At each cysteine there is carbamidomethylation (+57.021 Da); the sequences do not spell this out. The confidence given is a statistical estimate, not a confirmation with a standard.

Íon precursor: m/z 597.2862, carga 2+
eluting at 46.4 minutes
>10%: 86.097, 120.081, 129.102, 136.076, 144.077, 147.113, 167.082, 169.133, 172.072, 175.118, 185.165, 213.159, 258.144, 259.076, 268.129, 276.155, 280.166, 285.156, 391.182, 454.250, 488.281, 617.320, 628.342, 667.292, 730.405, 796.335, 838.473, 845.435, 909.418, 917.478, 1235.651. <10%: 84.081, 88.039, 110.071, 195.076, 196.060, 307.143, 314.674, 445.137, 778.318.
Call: NGLLEFEDEK, 99%
Formula: C52H80N12O20
Monoisotopic mass: 1192.5612 Da
Precursor mass error: -2.8 ppm
Matched intensity: 49%
Cleavages seen: 7 of 9
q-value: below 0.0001
Protein: Alpha/beta hydrolase fold-3 domain-containing protein (SMACR_08407, A0A8S8ZLY1)
Protein's organism: Sordaria macrospora
Observed mass: 1192.558 Da
Fragment assignments: {"84.081": "imm(K-NH3)", "86.097": "imm(L/I)", "88.039": "imm(D)", "120.081": "imm(F)", "129.102": "y1-H2O", "144.077": "a2", "147.113": "y1", "172.072": "b2", "258.144": "y2-H2O", "268.129": "b3-NH3", "276.155": "y2", "285.156": "b3", "391.182": "y3", "667.292": "y5", "778.318": "y6-H2O", "796.335": "y6", "909.418": "y7"}

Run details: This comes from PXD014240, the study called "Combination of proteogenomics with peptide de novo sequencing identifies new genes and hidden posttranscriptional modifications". Organism(s): Sordaria macrospora. The sample: strain: R19027 (wild type); genotype: wild type; genome: PRJNA391581; material: mycelium; time: 7 days; medium: BMM liquid medium; method: trypsin digestion, pH 8. The digest was prepared with trypsin.